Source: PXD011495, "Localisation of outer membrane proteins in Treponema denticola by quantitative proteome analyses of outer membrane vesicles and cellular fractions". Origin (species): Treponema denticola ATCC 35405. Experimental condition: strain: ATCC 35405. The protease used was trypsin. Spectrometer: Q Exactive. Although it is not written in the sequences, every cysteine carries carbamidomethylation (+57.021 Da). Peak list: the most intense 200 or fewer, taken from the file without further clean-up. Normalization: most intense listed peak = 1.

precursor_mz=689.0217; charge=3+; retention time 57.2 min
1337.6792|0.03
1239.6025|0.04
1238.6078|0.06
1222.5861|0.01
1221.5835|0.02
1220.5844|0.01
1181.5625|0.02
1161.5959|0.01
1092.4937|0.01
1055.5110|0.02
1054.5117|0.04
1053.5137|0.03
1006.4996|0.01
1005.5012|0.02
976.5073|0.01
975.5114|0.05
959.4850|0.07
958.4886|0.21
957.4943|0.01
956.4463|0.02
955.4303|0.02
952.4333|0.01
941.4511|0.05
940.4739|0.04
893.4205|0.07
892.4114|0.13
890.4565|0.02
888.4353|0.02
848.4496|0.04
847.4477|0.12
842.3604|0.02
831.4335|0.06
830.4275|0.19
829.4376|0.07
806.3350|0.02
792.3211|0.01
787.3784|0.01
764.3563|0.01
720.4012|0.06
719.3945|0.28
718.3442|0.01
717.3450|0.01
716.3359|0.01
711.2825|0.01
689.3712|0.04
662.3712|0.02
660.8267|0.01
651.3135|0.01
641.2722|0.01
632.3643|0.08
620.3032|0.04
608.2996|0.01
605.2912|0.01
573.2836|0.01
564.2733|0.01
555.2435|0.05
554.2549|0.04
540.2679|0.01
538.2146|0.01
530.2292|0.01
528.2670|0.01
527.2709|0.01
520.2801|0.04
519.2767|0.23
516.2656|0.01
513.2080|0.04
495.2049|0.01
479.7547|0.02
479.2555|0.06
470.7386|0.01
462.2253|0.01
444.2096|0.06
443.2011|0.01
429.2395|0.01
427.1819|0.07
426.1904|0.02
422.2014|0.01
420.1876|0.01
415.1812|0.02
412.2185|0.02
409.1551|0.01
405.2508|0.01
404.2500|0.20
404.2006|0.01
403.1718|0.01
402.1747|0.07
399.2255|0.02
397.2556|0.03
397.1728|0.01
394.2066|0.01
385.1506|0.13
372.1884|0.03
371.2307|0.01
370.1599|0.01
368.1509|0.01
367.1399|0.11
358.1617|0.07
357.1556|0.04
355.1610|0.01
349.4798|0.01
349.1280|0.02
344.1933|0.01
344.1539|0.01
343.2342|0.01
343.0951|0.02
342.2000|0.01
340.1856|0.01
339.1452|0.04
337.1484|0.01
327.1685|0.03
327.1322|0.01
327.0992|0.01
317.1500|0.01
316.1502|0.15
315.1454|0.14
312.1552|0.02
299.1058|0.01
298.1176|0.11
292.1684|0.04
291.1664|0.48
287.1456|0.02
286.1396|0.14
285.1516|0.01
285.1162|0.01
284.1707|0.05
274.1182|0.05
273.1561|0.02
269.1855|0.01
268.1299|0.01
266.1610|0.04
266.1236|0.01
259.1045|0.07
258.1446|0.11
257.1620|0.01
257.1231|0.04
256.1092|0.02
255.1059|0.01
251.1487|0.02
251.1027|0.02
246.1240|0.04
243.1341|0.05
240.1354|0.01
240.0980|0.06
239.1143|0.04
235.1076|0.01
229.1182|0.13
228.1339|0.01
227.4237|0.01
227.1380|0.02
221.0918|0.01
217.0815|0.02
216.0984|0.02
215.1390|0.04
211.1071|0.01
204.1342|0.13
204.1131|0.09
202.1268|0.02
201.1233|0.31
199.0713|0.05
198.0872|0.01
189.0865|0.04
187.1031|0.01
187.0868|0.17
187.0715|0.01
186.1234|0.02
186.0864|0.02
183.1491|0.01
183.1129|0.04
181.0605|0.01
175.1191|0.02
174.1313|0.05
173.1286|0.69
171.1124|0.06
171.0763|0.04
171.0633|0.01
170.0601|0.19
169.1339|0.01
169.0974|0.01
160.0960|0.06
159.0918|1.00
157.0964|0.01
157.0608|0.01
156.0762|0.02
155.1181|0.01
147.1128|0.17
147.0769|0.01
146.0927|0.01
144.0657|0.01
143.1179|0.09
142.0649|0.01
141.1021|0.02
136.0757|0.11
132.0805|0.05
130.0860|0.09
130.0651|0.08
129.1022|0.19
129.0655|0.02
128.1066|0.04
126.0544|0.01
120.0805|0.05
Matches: {"SIGLDLEVGGAYNNHQLHK": 0.99}
Modifications: none; Formula: C90H141N27O29; Calculated mass: 2064.0389 Da; Error: +2.1 ppm; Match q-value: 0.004; Protein's organism: Treponema denticola; Neutral mass: 2064.043 Da; Stretches of unproven order: S1-I2, D5-E7, G10-A11, H15-Q16
Fragment assignments:
a2 173.1286
b2 201.1233
y1-18 129.1022
y1 147.1128
internal-GLD 286.1396
b3 258.1446
imm. Y 136.0757
y1-17 130.0860
internal-DLE 358.1617
y11 1238.6078
y2 284.1707
a2 iso1 174.1313
y11 iso1 1239.6025
y2-18 266.1610
b2-18 183.1129
y8 iso1 1054.5117
y8 1053.5137
y12 1337.6792
y3 397.2556
b2 iso1 202.1268
y5 662.3712
internal-IGLD 399.2255
y7 890.4565
y8 iso2 1055.5110
y10 1181.5625
internal-GLD iso1 287.1456
y11-17 1221.5835
internal-GGA 186.0864
b4 371.2307
b3-18 240.1354
a4 343.2342
y11-17 iso1 1222.5861
internal-LDL 342.2000
internal-HQLH 516.2656
y12-17^2+ 660.8267
y8^2+ 527.2709